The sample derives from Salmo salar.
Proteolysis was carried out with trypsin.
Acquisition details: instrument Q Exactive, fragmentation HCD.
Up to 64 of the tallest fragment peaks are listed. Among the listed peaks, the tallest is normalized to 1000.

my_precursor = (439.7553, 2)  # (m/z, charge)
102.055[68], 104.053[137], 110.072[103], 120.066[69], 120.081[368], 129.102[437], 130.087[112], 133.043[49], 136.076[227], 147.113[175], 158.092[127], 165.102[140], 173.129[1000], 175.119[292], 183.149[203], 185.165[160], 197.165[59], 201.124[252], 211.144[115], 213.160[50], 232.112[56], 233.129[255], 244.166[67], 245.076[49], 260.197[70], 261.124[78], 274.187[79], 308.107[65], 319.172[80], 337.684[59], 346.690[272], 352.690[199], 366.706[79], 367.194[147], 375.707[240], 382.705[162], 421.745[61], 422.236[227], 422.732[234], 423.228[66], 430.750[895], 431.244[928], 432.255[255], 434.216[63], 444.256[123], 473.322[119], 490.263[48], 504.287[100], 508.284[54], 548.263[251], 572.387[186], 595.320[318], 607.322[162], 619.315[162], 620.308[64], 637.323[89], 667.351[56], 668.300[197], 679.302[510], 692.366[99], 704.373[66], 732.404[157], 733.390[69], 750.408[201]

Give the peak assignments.
102.055 (imm(E)); 104.053 (imm(M)); 129.102 (y1-H2O); 130.087 (y1-NH3); 147.113 (y1); 260.197 (y2); 366.706 (b6 2+); 367.194 (y6-NH3 2+); 375.707 (y6 2+); 430.750 (p-H2O 2+); 431.244 (p-NH3 2+); 508.284 (y4); 619.315 (b5); 637.323 (y5); 732.404 (b6); 750.408 (y6)

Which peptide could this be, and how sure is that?
1. KLETM[Oxidation]IK (98%)